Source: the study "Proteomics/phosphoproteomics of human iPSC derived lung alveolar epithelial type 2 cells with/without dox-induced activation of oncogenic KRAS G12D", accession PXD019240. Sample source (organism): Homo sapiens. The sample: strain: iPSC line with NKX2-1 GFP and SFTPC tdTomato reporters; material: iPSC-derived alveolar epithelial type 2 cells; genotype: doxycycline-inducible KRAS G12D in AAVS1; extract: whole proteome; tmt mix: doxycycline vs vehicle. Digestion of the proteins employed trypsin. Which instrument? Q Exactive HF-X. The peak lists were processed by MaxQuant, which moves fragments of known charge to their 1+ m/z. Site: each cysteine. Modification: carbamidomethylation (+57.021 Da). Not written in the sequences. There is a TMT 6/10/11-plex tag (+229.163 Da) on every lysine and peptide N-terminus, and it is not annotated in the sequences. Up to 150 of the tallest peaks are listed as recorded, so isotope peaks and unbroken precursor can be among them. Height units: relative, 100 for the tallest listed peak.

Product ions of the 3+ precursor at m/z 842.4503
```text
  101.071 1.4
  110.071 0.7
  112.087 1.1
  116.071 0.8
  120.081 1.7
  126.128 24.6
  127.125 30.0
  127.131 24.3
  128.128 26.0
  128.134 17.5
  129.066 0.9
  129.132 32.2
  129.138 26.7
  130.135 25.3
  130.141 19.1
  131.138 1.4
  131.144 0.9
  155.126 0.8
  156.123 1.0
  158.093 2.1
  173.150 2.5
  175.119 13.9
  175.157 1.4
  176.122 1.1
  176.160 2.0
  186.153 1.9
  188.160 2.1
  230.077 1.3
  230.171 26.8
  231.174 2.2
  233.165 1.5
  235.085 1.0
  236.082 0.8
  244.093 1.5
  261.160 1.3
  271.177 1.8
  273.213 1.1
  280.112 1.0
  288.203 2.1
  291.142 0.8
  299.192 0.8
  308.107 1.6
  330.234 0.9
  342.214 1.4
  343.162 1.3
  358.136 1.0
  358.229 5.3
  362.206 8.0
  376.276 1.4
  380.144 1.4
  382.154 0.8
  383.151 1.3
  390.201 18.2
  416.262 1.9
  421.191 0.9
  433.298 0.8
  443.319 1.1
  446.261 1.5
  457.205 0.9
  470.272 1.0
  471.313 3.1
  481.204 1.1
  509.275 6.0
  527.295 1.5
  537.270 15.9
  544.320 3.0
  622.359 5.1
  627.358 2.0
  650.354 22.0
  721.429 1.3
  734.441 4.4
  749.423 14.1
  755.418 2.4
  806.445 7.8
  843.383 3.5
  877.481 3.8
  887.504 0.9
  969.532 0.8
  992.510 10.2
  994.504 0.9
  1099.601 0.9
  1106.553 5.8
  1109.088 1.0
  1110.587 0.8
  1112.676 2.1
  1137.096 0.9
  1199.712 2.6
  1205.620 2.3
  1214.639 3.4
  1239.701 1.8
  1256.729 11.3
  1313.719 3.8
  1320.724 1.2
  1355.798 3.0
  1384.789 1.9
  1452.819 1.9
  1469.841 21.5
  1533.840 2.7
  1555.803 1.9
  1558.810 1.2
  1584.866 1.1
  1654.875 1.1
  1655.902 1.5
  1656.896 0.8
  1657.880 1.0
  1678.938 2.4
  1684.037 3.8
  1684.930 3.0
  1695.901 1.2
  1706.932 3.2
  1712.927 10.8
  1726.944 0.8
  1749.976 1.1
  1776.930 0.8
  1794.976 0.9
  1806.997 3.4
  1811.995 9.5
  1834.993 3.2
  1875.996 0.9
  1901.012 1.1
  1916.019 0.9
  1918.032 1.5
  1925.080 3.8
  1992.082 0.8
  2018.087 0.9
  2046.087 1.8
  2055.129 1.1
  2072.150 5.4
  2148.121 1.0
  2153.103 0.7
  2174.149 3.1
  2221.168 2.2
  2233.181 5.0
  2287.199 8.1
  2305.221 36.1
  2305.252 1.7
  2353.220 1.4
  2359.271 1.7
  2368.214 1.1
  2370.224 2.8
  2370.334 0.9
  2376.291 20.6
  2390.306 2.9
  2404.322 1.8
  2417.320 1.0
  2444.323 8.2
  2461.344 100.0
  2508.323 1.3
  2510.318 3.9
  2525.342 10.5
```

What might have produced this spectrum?
  CFIVGADNVGSKQM(ox)QQIR | 0.99

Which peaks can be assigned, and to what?
175.12: y1
288.20: y2
416.26: y3
544.32: y4
1320.72: y9
1533.84: y11
1776.93: y14
1876.00: y15
390.20: b1
537.27: b2
650.35: b3
749.42: b4
806.45: b5
877.48: b6
992.51: b7
1106.55: b8
1205.62: b9
1706.93: b12
1834.99: b13
158.09: y1-NH3
271.18: y2-NH3
527.30: y4-NH3
627.36: y5-CH4SO
755.42: y6-CH4SO
1112.68: y7-CH4SO
1199.71: y8-CH4SO
1256.73: y9-CH4SO
1355.80: y10-CH4SO
1469.84: y11-CH4SO
1584.87: y12-CH4SO
1655.90: y13-CH4SO
1712.93: y14-CH4SO
1812.00: y15-CH4SO
1925.08: y16-CH4SO
2072.15: y17-CH4SO
1918.03: b14-CH4SO
2046.09: b15-CH4SO
2174.15: b16-CH4SO
362.21: a1
509.28: a2
622.36: a3
721.43: a4
1678.94: a12
1807.00: a13
2525.34: parent
244.09: internal GAD
343.16: internal VGAD
358.14: internal GADN
101.07: Imm-Q
112.09: Imm-R-NH3
120.08: Imm-F
230.17: tag ion
126.13: reporter
127.13: reporter
127.13: reporter
128.13: reporter
128.13: reporter
129.13: reporter
129.14: reporter
130.14: reporter
130.14: reporter
131.14: reporter
131.14: reporter
176.12: y1 13C
231.17: tag ion 13C
1656.90: y13-CH4SO 13C

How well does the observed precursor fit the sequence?
m/z calculated: 842.4505. Resulting error: -0.2 ppm.